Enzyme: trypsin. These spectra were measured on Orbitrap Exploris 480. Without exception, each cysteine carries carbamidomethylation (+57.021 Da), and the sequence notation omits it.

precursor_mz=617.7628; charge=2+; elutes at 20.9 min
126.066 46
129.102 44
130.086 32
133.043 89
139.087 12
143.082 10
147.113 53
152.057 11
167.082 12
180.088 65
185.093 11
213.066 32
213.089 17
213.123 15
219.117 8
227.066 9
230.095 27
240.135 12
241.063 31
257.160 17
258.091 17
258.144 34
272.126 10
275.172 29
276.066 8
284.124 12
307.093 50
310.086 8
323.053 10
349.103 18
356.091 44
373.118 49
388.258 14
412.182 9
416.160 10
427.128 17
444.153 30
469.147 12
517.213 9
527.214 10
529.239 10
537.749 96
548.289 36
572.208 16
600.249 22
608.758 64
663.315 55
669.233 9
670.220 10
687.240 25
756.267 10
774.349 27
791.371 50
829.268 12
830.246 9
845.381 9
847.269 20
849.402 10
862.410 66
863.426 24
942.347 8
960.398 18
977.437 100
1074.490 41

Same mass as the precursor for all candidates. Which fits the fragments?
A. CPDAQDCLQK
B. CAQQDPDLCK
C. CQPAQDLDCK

A; CPDAQDCLQK.

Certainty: confident, 99%
Labelled peaks: y(1) at 147.113 | y(2) at 275.172 | y(3) at 388.258 | y(4) at 548.289 | y(5) at 663.315 | y(6) at 791.371 | y(7) at 862.410 | y(8) at 977.437 | y(9) at 1074.490 | y(9)²⁺ at 537.749 | b(2) at 258.091 | b(3) at 373.118 | b(4) at 444.153 | b(5) at 572.208 | b(6) at 687.240 | b(7) at 847.269 | y(1)-H2O at 129.102 | y(1)-NH3 at 130.086 | y(2)-H2O at 257.160 | y(2)-NH3 at 258.144 | y(6)-NH3 at 774.349 | y(7)-NH3 at 845.381 | y(9)-NH3²⁺ at 529.239 | b(6)-H2O at 669.233 | b(6)-NH3 at 670.220 | b(7)-H2O at 829.268 | b(7)-NH3 at 830.246 | b(8)-H2O at 942.347 | a(1) at 133.043 | a(2) at 230.095 | a(4) at 416.160 | precursor-H2O²⁺ at 608.758 | int(PD-CO) at 185.093 | int(PD) at 213.089 | int(DC) at 276.066 | int(PDA) at 284.124 | int(PDAQ) at 412.182 | int(PDAQD) at 527.214